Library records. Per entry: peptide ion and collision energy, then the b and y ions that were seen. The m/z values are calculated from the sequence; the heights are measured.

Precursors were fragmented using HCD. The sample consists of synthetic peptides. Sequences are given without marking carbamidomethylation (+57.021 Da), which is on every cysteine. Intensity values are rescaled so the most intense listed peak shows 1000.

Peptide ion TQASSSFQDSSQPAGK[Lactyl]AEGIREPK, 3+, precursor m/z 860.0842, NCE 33
[
pic 147.113 / 68 y1
pic 187.108 / 13 y3^2
pic 230.114 / 732 b2
pic 244.166 / 177 y2
pic 301.151 / 246 b3
pic 373.208 / 90 y3
pic 388.183 / 39 b4
pic 450.251 / 26 y8^2
pic 529.309 / 99 y4
pic 578.820 / 30 y10^2
pic 614.338 / 20 y11^2
pic 642.393 / 24 y5
pic 662.865 / 251 y12^2
pic 699.415 / 173 y6
pic 726.894 / 23 y13^2
pic 770.410 / 25 y14^2
pic 813.926 / 165 y15^2
pic 828.457 / 113 y7
pic 871.439 / 166 y16^2
pic 899.495 / 199 y8
pic 935.469 / 122 y17^2
pic 1009.003 / 142 y18^2
pic 1052.519 / 136 y19^2
pic 1096.035 / 129 y20^2
pic 1099.611 / 56 y9
pic 1139.551 / 255 y21^2
pic 1156.632 / 241 y10
pic 1175.069 / 339 y22^2
pic 1227.669 / 82 y11
pic 1324.722 / 1000 y12
pic 1452.781 / 79 y13
pic 1539.812 / 77 y14
pic 1626.845 / 91 y15
pic 1741.871 / 67 y16
]

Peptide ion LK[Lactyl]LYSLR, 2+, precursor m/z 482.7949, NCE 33
[
pic 175.119 / 147 y1
pic 288.203 / 22 y2
pic 314.207 / 208 b2
pic 375.235 / 85 y3
pic 426.253 / 29 y6^2
pic 427.292 / 31 b3
pic 538.298 / 351 y4
pic 651.382 / 1000 y5
pic 851.499 / 300 y6
]

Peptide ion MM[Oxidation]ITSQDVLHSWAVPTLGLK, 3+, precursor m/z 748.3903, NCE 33
[
pic 147.113 / 145 y1
pic 260.197 / 61 y2
pic 279.083 / 887 b2
pic 317.218 / 206 y3
pic 392.167 / 130 b3
pic 430.302 / 129 y4
pic 493.215 / 39 b4
pic 531.350 / 46 y5
pic 604.843 / 163 y11^2
pic 628.403 / 1000 y6
pic 661.385 / 44 y12^2
pic 710.919 / 37 y13^2
pic 727.471 / 140 y7
pic 768.433 / 60 y14^2
pic 798.508 / 195 y8
pic 832.462 / 45 y15^2
pic 875.978 / 226 y16^2
pic 926.502 / 423 y17^2
pic 983.044 / 315 y18^2
pic 984.588 / 232 y9
pic 1056.562 / 56 y19^2
pic 1071.620 / 456 y10
pic 1208.679 / 320 y11
pic 1321.763 / 128 y12
pic 1535.858 / 31 y14
]

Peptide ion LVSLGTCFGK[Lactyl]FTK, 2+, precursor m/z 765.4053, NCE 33
[
pic 147.113 / 413 y1
pic 213.160 / 1000 b2
pic 248.160 / 232 y2
pic 300.192 / 680 b3
pic 395.229 / 301 y3
pic 595.345 / 336 y4
pic 652.366 / 645 y5
pic 799.435 / 623 y6
pic 1117.535 / 466 y9
]

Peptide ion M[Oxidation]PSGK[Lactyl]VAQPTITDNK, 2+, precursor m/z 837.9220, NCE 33
[
pic 147.113 / 99 y1
pic 245.095 / 291 b2
pic 261.156 / 343 y2
pic 332.127 / 88 b3
pic 376.183 / 148 y3
pic 380.189 / 19 b7^2
pic 389.149 / 47 b4
pic 444.218 / 14 b8^2
pic 477.230 / 457 y4
pic 589.265 / 150 b5
pic 590.314 / 133 y5
pic 688.333 / 134 b6
pic 691.362 / 68 y6
pic 759.371 / 71 b7
pic 764.404 / 47 y14^2
pic 788.415 / 1000 y7
pic 887.429 / 101 b8
pic 916.473 / 111 y8
pic 987.511 / 529 y9
pic 1086.579 / 298 y10
pic 1286.695 / 50 y11
pic 1343.717 / 169 y12
pic 1430.749 / 101 y13
pic 1527.801 / 42 y14
]

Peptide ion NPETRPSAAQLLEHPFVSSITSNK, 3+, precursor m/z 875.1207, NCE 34
[
pic 147.113 / 247 y1
pic 212.103 / 62 b2
pic 261.156 / 155 y2
pic 341.146 / 57 b3
pic 348.188 / 257 y3
pic 449.235 / 200 y4
pic 462.730 / 58 b9^2
pic 526.760 / 408 b10^2
pic 540.290 / 129 y10^2
pic 583.302 / 262 b11^2
pic 598.294 / 132 b5
pic 608.820 / 90 y11^2
pic 639.844 / 62 b12^2
pic 649.352 / 44 y6
pic 704.365 / 54 b13^2
pic 736.384 / 188 y7
pic 772.894 / 282 b14^2
pic 835.452 / 130 y8
pic 894.955 / 168 b16^2
pic 924.453 / 114 b9
pic 944.489 / 152 b17^2
pic 982.520 / 93 y9
pic 988.005 / 67 b18^2
pic 1031.521 / 102 b19^2
pic 1052.512 / 240 b10
pic 1079.573 / 1000 y10
pic 1088.063 / 81 b20^2
pic 1138.587 / 94 b21^2
pic 1165.596 / 213 b11
pic 1216.632 / 153 y11
pic 1278.680 / 161 b12
pic 1345.675 / 65 y12
pic 1407.723 / 819 b13
pic 1544.782 / 292 b14
]

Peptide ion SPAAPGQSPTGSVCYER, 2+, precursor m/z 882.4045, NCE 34
[
pic 175.119 / 81 y1
pic 185.092 / 149 b2
pic 256.129 / 598 b3
pic 304.162 / 16 y2
pic 327.166 / 237 b4
pic 424.219 / 11 b5
pic 467.225 / 46 y3
pic 534.743 / 64 y9^2
pic 578.259 / 16 y10^2
pic 609.299 / 27 b7
pic 627.255 / 68 y4
pic 696.331 / 21 b8
pic 719.325 / 280 y13^2
pic 726.324 / 36 y5
pic 754.844 / 50 y14^2
pic 813.356 / 42 y6
pic 870.377 / 88 y7
pic 971.425 / 48 y8
pic 1068.478 / 622 y9
pic 1155.510 / 338 y10
pic 1283.568 / 49 y11
pic 1340.590 / 154 y12
pic 1437.643 / 1000 y13
pic 1508.680 / 56 y14
pic 1579.717 / 57 y15
]

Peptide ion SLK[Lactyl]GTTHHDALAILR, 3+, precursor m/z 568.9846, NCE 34
[
pic 175.119 / 315 y1
pic 201.123 / 200 b2
pic 288.203 / 53 y2
pic 401.239 / 144 b3
pic 401.287 / 54 y3
pic 454.769 / 188 y8^2
pic 472.324 / 129 y4
pic 523.299 / 247 y9^2
pic 525.254 / 29 b9^2
pic 559.309 / 240 b5
pic 573.823 / 54 y10^2
pic 585.408 / 99 y5
pic 624.346 / 68 y11^2
pic 652.857 / 723 y12^2
pic 656.445 / 269 y6
pic 660.356 / 220 b6
pic 752.915 / 1000 y13^2
pic 771.472 / 429 y7
pic 809.457 / 18 y14^2
pic 908.531 / 514 y8
pic 1045.590 / 85 y9
pic 1146.638 / 33 y10
]

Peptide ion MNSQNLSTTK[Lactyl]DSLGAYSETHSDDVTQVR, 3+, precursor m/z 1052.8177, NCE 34
[
pic 175.119 / 593 y1
pic 246.091 / 618 b2
pic 274.187 / 205 y2
pic 333.123 / 484 b3
pic 402.246 / 161 y3
pic 461.181 / 167 b4
pic 503.294 / 380 y4
pic 528.757 / 172 y9^2
pic 575.224 / 181 b5
pic 602.362 / 713 y5
pic 687.318 / 244 y12^2
pic 688.308 / 220 b6
pic 717.389 / 416 y6
pic 804.368 / 265 y14^2
pic 832.416 / 460 y7
pic 832.879 / 443 y15^2
pic 889.421 / 137 y16^2
pic 919.448 / 1000 y8
pic 932.937 / 375 y17^2
pic 990.451 / 372 y18^2
pic 1056.507 / 989 y9
pic 1090.509 / 211 y19^2
pic 1141.033 / 342 y20^2
pic 1157.555 / 732 y10
pic 1191.556 / 348 y21^2
pic 1235.072 / 604 y22^2
pic 1286.597 / 320 y11
pic 1373.629 / 780 y12
pic 1536.693 / 616 y13
pic 1607.730 / 371 y14
pic 1664.751 / 838 y15
pic 1979.894 / 133 y18
]